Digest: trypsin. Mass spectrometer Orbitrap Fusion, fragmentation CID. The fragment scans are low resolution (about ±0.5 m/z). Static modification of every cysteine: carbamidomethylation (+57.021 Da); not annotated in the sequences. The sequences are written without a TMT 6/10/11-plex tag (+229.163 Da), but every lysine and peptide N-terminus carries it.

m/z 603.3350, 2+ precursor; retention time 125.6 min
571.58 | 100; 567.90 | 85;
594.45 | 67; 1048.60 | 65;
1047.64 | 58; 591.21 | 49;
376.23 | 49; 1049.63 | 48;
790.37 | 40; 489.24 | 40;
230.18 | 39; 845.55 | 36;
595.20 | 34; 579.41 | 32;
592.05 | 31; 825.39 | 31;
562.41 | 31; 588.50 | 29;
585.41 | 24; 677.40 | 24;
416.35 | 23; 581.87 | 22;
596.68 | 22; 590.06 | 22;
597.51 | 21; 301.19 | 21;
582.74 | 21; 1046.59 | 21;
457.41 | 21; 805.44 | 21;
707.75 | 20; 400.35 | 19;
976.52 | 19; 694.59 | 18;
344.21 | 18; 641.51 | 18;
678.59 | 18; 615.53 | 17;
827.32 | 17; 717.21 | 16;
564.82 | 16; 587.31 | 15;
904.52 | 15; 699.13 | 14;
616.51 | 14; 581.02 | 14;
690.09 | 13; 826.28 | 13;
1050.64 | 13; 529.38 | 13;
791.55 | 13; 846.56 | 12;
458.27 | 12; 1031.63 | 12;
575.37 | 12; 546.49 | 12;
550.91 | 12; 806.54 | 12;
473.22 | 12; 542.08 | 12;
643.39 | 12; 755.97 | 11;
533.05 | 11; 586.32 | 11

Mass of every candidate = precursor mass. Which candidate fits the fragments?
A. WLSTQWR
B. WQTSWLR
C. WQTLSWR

Answer: A (WLSTQWR). How many b and y ions match? 10 for A, 3 for B and 4 for C.

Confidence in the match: 0.95
Identified fragments:
y2-NH3: 344.21
b1: 416.35
y3: 489.24
b2: 529.38
a3: 588.50
prec-H2O²⁺: 594.45
y5: 677.40
y6: 790.37
y6 isotope: 791.55
b5: 845.55
b5 isotope: 846.56
b6: 1031.63